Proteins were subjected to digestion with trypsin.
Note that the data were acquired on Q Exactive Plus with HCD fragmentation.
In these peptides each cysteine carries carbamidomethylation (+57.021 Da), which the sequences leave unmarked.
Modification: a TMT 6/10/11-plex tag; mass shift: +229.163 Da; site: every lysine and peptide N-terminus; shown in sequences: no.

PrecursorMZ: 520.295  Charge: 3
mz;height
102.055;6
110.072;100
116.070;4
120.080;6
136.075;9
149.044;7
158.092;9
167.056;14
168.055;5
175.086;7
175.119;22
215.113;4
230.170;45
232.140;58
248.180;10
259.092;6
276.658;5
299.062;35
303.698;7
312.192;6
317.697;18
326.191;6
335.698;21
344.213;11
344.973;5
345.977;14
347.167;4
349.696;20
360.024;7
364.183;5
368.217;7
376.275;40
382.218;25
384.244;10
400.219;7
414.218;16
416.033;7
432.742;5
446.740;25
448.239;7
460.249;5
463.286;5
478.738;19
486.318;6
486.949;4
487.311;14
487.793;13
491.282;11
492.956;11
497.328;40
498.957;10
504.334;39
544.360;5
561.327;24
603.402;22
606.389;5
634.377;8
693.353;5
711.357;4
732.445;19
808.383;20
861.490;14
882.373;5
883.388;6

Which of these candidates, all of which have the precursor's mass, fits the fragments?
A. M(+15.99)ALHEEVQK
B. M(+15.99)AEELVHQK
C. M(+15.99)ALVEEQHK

M(+15.99)ALHEEVQK, choice A.

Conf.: 99%
Peaks accounted for: 102.06 E immonium, 110.07 H immonium, 230.17 cleaved tag, 349.70 b4^2, 376.28 y1, 384.24 b2-64, 414.22 b5^2, 448.24 b2, 478.74 b6^2, 487.31 y2-17, 497.33 b3-64, 498.96 precursor-64^3, 504.33 y2, 561.33 b3, 603.40 y3, 732.45 y4, 861.49 y5